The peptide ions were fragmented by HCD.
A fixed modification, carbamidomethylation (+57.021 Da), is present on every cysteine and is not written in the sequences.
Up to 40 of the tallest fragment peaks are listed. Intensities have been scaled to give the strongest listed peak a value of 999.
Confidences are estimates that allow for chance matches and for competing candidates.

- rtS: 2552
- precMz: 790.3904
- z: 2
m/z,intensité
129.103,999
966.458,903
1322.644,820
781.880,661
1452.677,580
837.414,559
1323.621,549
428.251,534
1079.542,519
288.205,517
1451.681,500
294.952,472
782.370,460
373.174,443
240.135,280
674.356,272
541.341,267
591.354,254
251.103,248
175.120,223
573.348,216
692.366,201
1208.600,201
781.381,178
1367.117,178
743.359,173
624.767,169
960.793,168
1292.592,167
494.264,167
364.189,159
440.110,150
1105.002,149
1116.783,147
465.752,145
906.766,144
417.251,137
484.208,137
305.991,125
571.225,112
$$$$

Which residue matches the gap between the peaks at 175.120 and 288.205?
A residue mass of 113.084, that of leucine or isoleucine (L/I), matches the observed gap of 113.085.

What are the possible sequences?
KEDQLEYQEELR, probability 99%

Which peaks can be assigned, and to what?
175.12 y1, 240.14 b2-H2O, 288.21 y2, 373.17 b3, 417.25 y3, 484.21 b4-NH3, 674.36 y5, 743.36 b6, 781.38 p-H2O 2+, 781.88 p-NH3 2+, 837.41 y6, 966.46 y7, 1079.54 y8, 1451.68 y11, 1452.68 y11 iso1

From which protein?
Dedicator of cytokinesis protein 10 (DOCK10, Q96BY6), residues 2120 to 2131.

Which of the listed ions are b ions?
b3 and b6.

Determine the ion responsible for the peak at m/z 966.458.
The peak at m/z 966.458 is y7: the last 7 residues (EYQEELR), charge 1+.